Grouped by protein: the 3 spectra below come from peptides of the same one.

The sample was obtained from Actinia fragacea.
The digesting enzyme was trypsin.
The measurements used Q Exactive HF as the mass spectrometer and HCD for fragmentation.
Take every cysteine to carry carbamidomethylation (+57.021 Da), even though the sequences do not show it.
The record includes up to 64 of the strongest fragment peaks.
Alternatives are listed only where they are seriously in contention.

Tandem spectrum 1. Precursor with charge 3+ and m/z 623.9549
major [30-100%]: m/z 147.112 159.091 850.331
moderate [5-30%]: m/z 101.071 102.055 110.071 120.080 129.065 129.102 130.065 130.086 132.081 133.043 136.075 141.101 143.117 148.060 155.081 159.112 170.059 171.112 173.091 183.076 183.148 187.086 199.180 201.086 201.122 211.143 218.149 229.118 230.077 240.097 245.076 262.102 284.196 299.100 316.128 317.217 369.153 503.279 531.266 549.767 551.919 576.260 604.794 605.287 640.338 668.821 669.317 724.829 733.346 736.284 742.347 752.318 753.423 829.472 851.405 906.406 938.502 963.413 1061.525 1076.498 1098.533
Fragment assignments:
y_1 +K	147.11
y_2 +A	218.15
y_3 +V	317.22
y_3^2+	159.11
y_5 +GE	503.28
y_6 +H	640.34
y_7 +L	753.42
y_9 +GQ	938.50
y_10 +C	1098.53
y_10^2+	549.77
y_13^2+ +EQQ	742.35
b_2 +EA	201.09
y_1-18	129.10
y_1-17	130.09
y_2-17	201.12
y_11-18^2+	604.79
y_11-17^2+	605.29
y_12-18^2+	668.82
y_12-17^2+	669.32
y_13-18^2+	733.35
b_2-18	183.08
b_3-18	369.15
a_1	102.06
a_2	173.09
internal-EV	229.12
internal-WE	316.13
imm(Q)	101.07
imm(H)	110.07
imm(C(cam))	133.04
imm(W)	159.09
Proposed peptide: EAWEQQCGQLHGEVAK [99%]
Looks chimeric with: VALINCGADEGK, charge 2, m/z 623.81; its peaks: b_2 171.11, b_3 284.20, y_6 576.26, y_8 850.33, y_9 963.41, y_10 1076.50

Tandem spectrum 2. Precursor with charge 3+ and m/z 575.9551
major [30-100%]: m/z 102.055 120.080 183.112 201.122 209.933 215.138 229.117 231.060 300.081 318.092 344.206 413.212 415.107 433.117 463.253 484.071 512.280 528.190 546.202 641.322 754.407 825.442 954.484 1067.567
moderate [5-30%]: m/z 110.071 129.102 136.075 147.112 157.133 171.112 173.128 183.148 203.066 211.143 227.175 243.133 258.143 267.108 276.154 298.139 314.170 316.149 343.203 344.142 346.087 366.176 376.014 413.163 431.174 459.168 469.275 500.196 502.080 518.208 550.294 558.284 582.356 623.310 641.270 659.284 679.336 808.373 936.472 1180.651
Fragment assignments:
y_1 +K	147.11
y_2 +E	276.15
y_3 +H	413.21
y_4 +V	512.28
y_5 +E	641.32
y_6 +L	754.41
y_7 +A	825.44
y_8 +E	954.48
y_9 +L	1067.57
y_10 +I	1180.65
b_2 +LD	229.12
b_3 +D	344.14
b_4 +D	459.17
b_5 +S	546.20
b_6 +I	659.28
y_1-18	129.10
y_2-18	258.14
y_5-18	623.31
y_8-18	936.47
b_5-18	528.19
b_6-18	641.27
a_2	201.12
a_3	316.15
a_4	431.17
a_5	518.21
internal-DS	203.07
internal-LE-28	215.14
internal-IL	227.18
internal-DD	231.06
internal-LE	243.13
internal-HE	267.11
internal-DDS-18	300.08
internal-LEA	314.17
internal-DDS	318.09
internal-DDD	346.09
internal-EVH	366.18
internal-DDDS	433.12
imm(E)	102.06
imm(H)	110.07
Proposed peptide: LDDDSILEALEVHEK [99%]

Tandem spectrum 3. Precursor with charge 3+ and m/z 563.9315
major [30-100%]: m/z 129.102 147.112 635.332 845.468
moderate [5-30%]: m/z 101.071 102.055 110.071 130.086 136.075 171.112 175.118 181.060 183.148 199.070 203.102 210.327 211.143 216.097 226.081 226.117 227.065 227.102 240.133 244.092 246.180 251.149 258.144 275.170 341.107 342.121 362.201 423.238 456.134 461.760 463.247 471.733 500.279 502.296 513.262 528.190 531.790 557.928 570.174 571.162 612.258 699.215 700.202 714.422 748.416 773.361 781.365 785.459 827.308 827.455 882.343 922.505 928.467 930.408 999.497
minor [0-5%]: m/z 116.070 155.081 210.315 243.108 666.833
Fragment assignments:
y_1 +K	147.11
y_2 +Q	275.17
y_3 +S	362.20
y_4 +T	463.25
y_6 +AT	635.33
y_7 +L	748.42
y_8 +P	845.47
y_8^2+	423.24
y_12^2+	666.83
y_14^2+ +DN	781.37
b_2 +QD	244.09
y_1-18	129.10
y_1-17	130.09
y_2-17	258.14
y_8-18	827.46
b_2-18	226.08
b_2-17	227.07
b_3-17	341.11
b_4-17	456.13
b_5-18	570.17
b_5-17	571.16
b_6-18	699.22
b_6-17	700.20
b_7-18	827.31
a_1	101.07
a_2	216.10
precursor-18^3+	557.93
internal-PL-28	183.15
internal-TT	203.10
internal-PL	211.14
imm(E)	102.06
Proposed peptide: QDNDDEKPLATTSQK [99%]

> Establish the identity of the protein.
Pericentriolar material 1 protein-like isoform X1 (LOC116292407, A0A6P8HI87, Actinia tenebrosa).